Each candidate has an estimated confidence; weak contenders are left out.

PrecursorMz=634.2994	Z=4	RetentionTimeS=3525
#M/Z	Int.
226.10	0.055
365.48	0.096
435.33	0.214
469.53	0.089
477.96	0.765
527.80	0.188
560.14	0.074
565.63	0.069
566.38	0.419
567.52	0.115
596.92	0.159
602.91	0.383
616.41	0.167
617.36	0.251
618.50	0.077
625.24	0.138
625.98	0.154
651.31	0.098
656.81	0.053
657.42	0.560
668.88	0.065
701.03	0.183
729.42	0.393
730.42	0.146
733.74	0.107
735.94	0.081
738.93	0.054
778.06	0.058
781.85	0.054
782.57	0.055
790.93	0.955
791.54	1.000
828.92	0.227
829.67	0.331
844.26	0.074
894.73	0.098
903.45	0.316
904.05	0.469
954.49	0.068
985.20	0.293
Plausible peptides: {"MKDFGDKVTEGQEDPQYMFLR": "good"}
Modified residues: none
Molecular formula: C111H168N28O36S2
Theoretical neutral mass: 2533.1617 Da
Precursor mass error: +2.7 ppm
Residues whose order the peaks leave open: M1-Q12, F19-R21
Annotated peaks: 365.48 is y5++, 435.33 is y3+, 477.96 is y7++, 527.80 is b14+++, 560.14 is b15+++, 566.38 is y4+, 567.52 is y4+ isotope, 602.91 is b16+++, 657.42 is b17+++, 668.88 is b12++, 701.03 is b18+++, 729.42 is y5+, 730.42 is y5+ isotope, 733.74 is b13++, 790.93 is b14++, 894.73 is b16-H2O++, 903.45 is b16++, 954.49 is y7+, 985.20 is b17++

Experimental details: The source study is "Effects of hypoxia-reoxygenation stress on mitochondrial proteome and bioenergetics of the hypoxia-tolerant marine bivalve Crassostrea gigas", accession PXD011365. The biological source of the sample is Magallana gigas. Recorded for this sample: material: gill mitochondria. The protein sample was treated with trypsin for digestion. Ions fragmented via CID. MS2 resolution: low (0.5 m/z tolerance).